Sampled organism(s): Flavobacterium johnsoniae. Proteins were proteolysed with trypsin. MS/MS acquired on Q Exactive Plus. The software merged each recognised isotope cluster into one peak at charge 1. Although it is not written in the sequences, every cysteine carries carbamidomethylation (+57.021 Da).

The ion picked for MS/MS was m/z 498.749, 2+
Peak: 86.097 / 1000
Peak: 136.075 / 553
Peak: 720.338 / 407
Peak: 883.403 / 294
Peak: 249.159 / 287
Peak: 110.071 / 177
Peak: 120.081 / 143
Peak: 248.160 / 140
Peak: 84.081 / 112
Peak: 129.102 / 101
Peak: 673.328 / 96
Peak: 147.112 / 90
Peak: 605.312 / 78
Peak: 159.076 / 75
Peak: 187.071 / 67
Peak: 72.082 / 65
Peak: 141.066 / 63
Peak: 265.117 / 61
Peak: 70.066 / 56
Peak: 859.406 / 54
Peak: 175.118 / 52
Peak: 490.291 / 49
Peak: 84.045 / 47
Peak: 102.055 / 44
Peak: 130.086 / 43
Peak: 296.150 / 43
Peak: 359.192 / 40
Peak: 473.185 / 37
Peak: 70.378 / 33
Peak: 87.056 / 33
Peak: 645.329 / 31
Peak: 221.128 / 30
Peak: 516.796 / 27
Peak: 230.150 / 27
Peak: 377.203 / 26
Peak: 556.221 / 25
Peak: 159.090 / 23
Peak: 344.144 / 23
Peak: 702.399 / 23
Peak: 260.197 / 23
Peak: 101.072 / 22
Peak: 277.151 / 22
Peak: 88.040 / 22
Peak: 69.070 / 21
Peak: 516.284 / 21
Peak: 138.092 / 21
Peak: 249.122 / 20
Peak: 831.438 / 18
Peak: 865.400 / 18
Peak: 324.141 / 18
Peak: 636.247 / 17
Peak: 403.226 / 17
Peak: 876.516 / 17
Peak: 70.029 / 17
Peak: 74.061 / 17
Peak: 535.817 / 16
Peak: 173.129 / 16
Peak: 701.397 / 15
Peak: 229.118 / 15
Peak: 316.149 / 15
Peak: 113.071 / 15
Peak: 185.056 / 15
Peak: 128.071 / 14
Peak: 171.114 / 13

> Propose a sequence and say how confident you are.
IYN[Deamidated]DLETK - 99%

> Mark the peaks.
y1 = 147.112; y2 = 248.160; y3 = 377.203; y4 = 490.291; y5 = 605.312; y6 = 720.338; y7 = 883.403; b2 = 277.151; y1-H2O = 129.102; y1-NH3 = 130.086; y2-H2O = 230.150; y3-H2O = 359.192; y7-H2O = 865.400; a2 = 249.159; internal DL = 229.118; internal N[Deamidated]DL = 344.144; internal N[Deamidated]DLE = 473.185; immonium T = 74.061; immonium E-H2O = 84.045; immonium K-NH3 = 84.081; immonium L/I = 86.097; immonium D = 88.040; immonium E = 102.055; immonium Y = 136.075

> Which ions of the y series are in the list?
y1, y2, y3, y4, y5, y6 and y7.

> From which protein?
Chemotaxis protein MotB (SAMN05444388_10823, A0A1M6PAU9), residues 24 to 31; the same sequence is also encoded elsewhere (other genes: 1).

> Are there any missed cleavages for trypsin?
No missed cleavages.

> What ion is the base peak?
m/z 86.097 represents immonium L/I, namely the immonium ion of leucine or isoleucine.